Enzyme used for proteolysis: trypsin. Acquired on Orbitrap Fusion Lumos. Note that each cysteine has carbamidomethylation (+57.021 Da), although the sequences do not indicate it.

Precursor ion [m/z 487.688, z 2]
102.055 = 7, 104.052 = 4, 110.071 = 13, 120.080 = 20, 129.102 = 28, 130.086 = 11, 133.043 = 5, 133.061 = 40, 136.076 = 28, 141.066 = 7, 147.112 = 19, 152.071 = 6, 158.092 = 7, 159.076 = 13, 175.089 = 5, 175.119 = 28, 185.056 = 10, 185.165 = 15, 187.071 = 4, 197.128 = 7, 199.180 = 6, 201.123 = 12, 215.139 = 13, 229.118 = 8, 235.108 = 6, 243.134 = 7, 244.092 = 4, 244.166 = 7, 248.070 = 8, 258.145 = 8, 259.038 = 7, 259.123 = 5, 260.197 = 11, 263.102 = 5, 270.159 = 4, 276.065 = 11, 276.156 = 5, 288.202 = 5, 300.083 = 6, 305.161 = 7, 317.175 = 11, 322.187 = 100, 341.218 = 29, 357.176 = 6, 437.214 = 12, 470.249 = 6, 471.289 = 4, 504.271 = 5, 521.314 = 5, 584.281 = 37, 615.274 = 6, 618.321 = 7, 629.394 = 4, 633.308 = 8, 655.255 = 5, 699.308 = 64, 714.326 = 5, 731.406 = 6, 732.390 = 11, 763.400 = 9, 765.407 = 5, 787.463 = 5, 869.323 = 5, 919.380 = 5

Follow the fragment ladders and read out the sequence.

Precursor (2+) at m/z 487.688: neutral mass 973.361 Da.

Reading from the C-terminal end, the y series starts at water plus a proton (19.018):
y1 175.119: +156.101 = R
y2 322.187: +147.068 = F
y3 437.214: +115.027 = D
y4 584.281: +147.067 = F
y5 699.308: +115.027 = D
From the end of the y ladder to the whole peptide (MH+): 275.06 = a gap consistent with C(+57.02) + D

Partial sequence: (275.06 Da)DFDFR.

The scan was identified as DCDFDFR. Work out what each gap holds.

275.06 = DC(cam) (calculated 275.058)
Calculated mass 973.360 Da; observed 973.361 Da.

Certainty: 99%
Matched peaks:
175.119 → y1
322.187 → y2
437.214 → y3
584.281 → y4
699.308 → y5
276.065 → b2
158.092 → y1-NH3
305.161 → y2-NH3
248.070 → a2
120.080 → immonium F
133.043 → immonium C(cam)